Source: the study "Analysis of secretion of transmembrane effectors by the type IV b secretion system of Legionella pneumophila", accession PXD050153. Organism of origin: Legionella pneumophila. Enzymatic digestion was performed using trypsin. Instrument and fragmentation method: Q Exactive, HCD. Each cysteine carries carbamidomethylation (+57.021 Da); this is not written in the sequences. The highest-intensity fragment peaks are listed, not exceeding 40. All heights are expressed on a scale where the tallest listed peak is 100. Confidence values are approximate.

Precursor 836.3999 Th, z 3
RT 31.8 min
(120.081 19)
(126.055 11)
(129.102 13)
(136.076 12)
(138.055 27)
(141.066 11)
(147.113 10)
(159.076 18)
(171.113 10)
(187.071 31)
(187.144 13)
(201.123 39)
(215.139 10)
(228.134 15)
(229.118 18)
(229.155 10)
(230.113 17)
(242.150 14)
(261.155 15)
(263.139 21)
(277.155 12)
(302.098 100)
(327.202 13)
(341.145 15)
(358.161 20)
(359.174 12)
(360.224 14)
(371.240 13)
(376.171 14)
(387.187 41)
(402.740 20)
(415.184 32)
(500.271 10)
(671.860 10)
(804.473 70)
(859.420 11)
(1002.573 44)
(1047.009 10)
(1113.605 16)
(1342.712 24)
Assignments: y1 (147.11), y2 (261.16), y3 (360.22), y7 (804.47), y7++ (402.74), y9 (1002.57), y12 (1342.71), y12++ (671.86), y16++ (859.42), y19++ (1047.01), b2 (187.07), b3 (302.10), b4 (415.18), y1-H2O (129.10), y10-NH3 (1113.61), a2 (159.08), a4 (387.19), int(DI-CO) (201.12), int(DI) (229.12), int(IVN) (327.20), int(PDQ) (341.15), int(EDI) (358.16), imm(F) (120.08)
Interpretation: GEDIIDFGM[Oxidation]GNPDQPTPPHIVNK (prob. 90%)
Modifications: oxidation on M9; Molecular formula: C109H167N29O37S; Calculated monoisotopic mass: 2506.1798 Da; Intensity explained: 72%; Bond coverage: 10 of 22; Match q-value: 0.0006; Order not shown by the fragments: G1-E2, I5-F7, G8-N11, P12-Q14, P15-T16, P17-I20